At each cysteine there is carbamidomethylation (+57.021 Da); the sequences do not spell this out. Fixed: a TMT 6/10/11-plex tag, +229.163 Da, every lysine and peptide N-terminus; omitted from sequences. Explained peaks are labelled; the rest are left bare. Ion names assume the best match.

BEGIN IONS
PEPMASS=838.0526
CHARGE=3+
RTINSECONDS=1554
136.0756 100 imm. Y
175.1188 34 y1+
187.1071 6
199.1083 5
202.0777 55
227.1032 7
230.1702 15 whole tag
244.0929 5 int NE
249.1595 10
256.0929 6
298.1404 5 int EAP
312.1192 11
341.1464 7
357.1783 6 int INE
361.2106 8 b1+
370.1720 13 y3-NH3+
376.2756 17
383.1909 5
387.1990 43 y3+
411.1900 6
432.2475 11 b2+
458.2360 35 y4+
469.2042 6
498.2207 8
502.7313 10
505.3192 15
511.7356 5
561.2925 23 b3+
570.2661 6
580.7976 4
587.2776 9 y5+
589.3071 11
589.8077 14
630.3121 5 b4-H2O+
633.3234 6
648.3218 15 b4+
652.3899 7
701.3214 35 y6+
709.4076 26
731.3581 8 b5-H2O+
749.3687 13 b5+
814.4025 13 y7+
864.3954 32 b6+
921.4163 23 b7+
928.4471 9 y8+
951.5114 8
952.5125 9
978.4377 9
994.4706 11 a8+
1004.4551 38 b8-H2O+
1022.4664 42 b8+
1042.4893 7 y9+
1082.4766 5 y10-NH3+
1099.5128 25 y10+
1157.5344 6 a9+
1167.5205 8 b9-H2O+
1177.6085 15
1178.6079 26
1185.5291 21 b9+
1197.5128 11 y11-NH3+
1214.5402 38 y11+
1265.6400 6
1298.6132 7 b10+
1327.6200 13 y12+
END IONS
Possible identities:
  MAESTDGTYIDGNNINEAPDR	very strong, 99%
Modifications: only the fixed ones | Elemental formula: C100[13C]4H163N28[15N]O41S | Theoretical neutral mass: 2511.1387 Da | Error: -1.1 ppm | Intensity explained: 68% | Backbone bonds with an ion: 19 of 20 | Neutral mass: 2511.136 Da

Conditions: Sample species: Chryseobacterium sp. P567. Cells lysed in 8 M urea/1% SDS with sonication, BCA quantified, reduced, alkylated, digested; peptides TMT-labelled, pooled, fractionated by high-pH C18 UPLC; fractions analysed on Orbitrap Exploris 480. Sample details: strain: WX1; material: cells; time: 24 h; medium: doxycycline degradation medium. Digested with trypsin. Spectra from Orbitrap Exploris 480, fragmentation method HCD.